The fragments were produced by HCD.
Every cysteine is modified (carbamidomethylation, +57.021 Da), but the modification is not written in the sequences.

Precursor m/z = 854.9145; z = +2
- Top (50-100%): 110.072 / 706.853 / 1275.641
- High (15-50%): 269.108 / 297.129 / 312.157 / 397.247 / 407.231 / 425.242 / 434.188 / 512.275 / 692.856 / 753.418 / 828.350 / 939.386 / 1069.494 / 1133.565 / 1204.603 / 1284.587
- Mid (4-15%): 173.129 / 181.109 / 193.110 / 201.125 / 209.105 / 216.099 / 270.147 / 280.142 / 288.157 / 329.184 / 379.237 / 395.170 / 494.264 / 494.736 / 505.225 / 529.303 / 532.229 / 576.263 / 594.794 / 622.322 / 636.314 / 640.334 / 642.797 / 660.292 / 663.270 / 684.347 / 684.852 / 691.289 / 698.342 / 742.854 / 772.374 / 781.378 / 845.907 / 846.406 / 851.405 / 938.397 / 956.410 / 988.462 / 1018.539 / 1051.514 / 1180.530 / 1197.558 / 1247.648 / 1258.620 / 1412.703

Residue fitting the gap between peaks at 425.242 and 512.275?
They sit 87.033 apart, and that matches serine (S) (residue mass 87.032).

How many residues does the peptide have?
Residues: 15.

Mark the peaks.
Imm-H (110.072); b12+ (1275.641); b13++ (706.853); y3+ (434.188); y7+ (828.350); b4+ (425.242); b5+ (512.275); b11+ (1204.603); b4-H2O+ (407.231); a4+ (397.247); b3+ (312.157); y9+ (1069.494); internal HM (269.108); b10+ (1133.565); y11+ (1284.587); y8-NH3+ (939.386); b7+ (753.418); y2+ (297.129); y6+ (691.289); internal HDAA (395.170); y5+ (576.263); b5-H2O+ (494.264); y11++ (642.797); b14++ (772.374); y4+ (505.225); y8+ (956.410); precursor-NH3++ (846.406); internal IS-CO (173.129); b6-H2O+ (622.322); internal SQ (216.099); b6+ (640.334); y8-H2O+ (938.397); internal AH (209.105); y10-NH3+ (1180.530); internal IS (201.125); internal AAH (280.142); b13+ (1412.703); b12-NH3+ (1258.620); internal LSQ (329.184); b13-NH3++ (698.342); b9+ (1018.539); y13++ (742.854); internal AH-CO (181.109); internal SLS-H2O (270.147); precursor-H2O++ (845.907); internal SLS (288.157); a12+ (1247.648); y10+ (1197.558)

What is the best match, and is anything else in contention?
(-17.03)-QISLSQLQHDAAHMF
Confidence: 0.99

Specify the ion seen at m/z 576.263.
The identity of the m/z 576.263 peak is y5+: the last 5 residues (AAHMF), charge 1+.

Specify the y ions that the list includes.
y2, y3, y4, y5, y6, y7, y8, y9, y10, y11 and y13.